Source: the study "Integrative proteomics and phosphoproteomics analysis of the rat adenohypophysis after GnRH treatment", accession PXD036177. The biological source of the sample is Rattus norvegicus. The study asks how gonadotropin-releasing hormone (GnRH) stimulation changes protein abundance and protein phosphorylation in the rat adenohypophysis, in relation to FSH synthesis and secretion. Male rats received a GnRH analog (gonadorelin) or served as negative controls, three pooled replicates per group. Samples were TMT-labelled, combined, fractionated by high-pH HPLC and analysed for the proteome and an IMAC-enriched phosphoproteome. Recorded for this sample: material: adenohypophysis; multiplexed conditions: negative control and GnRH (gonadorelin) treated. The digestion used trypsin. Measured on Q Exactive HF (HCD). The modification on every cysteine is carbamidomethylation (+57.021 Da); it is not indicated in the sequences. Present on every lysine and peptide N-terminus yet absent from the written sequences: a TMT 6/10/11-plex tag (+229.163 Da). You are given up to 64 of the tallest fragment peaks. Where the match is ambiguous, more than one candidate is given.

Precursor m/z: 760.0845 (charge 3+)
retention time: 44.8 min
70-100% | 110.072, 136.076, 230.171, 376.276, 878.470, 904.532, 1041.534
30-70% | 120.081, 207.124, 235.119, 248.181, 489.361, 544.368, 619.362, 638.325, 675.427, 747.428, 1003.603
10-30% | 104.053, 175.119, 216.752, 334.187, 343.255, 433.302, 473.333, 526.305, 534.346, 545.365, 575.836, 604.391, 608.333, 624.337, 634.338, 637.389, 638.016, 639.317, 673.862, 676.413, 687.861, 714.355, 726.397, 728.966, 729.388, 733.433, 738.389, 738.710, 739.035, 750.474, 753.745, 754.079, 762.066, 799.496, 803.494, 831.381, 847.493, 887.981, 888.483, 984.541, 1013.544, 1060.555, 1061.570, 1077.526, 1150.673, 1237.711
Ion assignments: 376.276 y1 +K, 489.361 y2 +L, 604.391 y3 +D, 675.427 y4 +A, 904.532 y6 +TQ, 1003.603 y7 +V, 1237.711 y9 +PH, 619.362 y9²⁺, 343.255 b1 +L, 747.428 b5, 878.470 b6 +M, 1041.534 b7 +Y, 638.325 b9²⁺ +PH, 687.861 b10²⁺ +V, 738.389 b11²⁺ +T, 1013.544 a7, 754.079 precursor-H2O³⁺, 207.124 PH-CO internal, 235.119 PH internal, 334.187 PHV internal, 104.053 M immonium, 110.072 H immonium, 136.076 Y immonium, 230.171 intact tag
Best candidate: LTTMAMYPHVTQADLK [confident, 99%]
Error: +2.2 ppm; Cleavages seen: 11 of 15; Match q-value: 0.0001; Protein: Mitochondrial Rho GTPase (Rhot1, A1L1L6); Residues: 586-601; Taxon: Rattus norvegicus; Order taken from the database: T2-A5, P8-H9